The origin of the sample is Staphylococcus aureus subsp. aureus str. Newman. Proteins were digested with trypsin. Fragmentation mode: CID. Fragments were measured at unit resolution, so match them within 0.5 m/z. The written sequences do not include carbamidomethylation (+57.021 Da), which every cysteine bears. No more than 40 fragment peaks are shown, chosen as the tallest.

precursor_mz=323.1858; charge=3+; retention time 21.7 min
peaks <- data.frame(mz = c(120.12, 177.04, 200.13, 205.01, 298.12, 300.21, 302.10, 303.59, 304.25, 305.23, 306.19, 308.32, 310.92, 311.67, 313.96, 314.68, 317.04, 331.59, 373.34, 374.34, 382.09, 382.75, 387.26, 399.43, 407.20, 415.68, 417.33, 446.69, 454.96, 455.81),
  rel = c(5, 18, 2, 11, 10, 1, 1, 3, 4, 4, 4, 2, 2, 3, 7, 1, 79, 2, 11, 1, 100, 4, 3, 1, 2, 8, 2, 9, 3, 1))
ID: GFTNINR(+10)K(+8) - 95%
Modified residues: a heavy SILAC label on R7 and a heavy SILAC label on K8
Molecular formula: C29[13C]12H68N8[15N]6O12
Matched intensity: 77%
Bond coverage: 1 of 7
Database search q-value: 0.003
From protein: Large ribosomal subunit protein uL15 (rplO, A6QJ73)
Location: 65-72
Species: Staphylococcus aureus
Observed mass: 966.536 Da
Explained peaks: 382.09 (y6++), 317.04 (precursor-H2O+++), 177.04 (a2), 205.01 (b2), 373.34 (y6-H2O++), 446.69 (y7-H2O++), 120.12 (Imm-F), 417.33 (y3-H2O)